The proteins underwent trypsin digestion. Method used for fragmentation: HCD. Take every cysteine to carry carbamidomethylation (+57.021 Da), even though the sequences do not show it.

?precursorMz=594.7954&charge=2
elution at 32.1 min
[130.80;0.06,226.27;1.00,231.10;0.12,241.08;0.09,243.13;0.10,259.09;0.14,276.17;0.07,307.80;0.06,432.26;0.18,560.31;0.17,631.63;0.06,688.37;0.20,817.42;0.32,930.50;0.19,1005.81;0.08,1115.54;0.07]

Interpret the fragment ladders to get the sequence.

Neutral precursor mass: 1187.576 Da, from m/z 594.7954 at charge 2+.

y-ion series, C-terminus onward, starting at 19.018 (water plus a proton):
y2 276.17: +257.15 = perhaps E + K, or R + T (order unknown)
y ion 432.26: +156.09 = perhaps R, or G + V (order unknown)
y ion 560.31: +128.05 = Q
y ion 688.37: +128.06 = Q
y ion 817.42: +129.05 = E
y ion 930.50: +113.08 = L/I
The gap from the last y ion to the whole peptide (MH+) is 258.08, which corresponds to perhaps E + E

What the steps support is [258.08 Da]LEQQ[156.09 Da][257.15 Da]; they leave the rest open. L stands for leucine or isoleucine, which have the same mass.

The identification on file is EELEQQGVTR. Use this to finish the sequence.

- EE: calculated 258.085, observed 258.08
- GV: calculated 156.090, observed 156.09
- TR: calculated 257.149, observed 257.15
Its calculated mass is 1187.578 Da, and the precursor gives 1187.576.

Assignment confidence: very high, 99%
Peaks accounted for: 817.42 y(7); 688.37 y(6); 930.50 y(8); 432.26 y(4); 560.31 y(5); 259.09 b(2); 231.10 a(2); 243.13 internal-EL; 241.08 b(2)-H2O; 276.17 y(2)